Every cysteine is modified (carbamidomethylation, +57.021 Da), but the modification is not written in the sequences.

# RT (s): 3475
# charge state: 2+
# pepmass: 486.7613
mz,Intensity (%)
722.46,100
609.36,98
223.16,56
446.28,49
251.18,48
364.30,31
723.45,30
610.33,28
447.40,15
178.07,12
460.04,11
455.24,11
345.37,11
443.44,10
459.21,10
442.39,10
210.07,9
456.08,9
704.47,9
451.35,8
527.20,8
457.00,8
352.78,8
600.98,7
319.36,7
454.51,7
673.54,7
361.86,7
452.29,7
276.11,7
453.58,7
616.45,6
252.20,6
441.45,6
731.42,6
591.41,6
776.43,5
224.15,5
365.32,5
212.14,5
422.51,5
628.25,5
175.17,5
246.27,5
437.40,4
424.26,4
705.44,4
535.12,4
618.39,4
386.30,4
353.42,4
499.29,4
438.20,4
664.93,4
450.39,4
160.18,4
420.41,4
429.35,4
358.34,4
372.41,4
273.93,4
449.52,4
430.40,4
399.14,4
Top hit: SYLYTVAR (0.99)
Modifications: none
Calculated mass: 971.5076 Da
Explained intensity: 63%
Species: Drosophila melanogaster
Neutral mass: 971.508 Da
Residues whose order the peaks leave open: none
Identified fragments: 175.17 y1, 223.16 a2, 246.27 y2, 251.18 b2, 345.37 y3, 364.30 b3, 365.32 b3 iso1, 429.35 y4-NH3, 443.44 y7++, 446.28 y4, 447.40 y4 iso1, 499.29 a4, 527.20 b4, 591.41 y5-H2O, 609.36 y5, 628.25 b5, 704.47 y6-H2O, 722.46 y6, 723.45 y6 iso1

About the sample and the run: Organism: Drosophila melanogaster. The sample: material: whole larvae; genotype: act-Gal4, Gal80ts > UAS-Ihog-RFP; treatment: RFP-Trap pull-down of Ihog-RFP; time: 18 h transgene expression; extract: RFP-Trap immunoprecipitate. Proteins were digested with trypsin. How were the spectra acquired? On LTQ Orbitrap Velos, using CID. Low-resolution MS/MS; allow 0.5 m/z on fragment masses.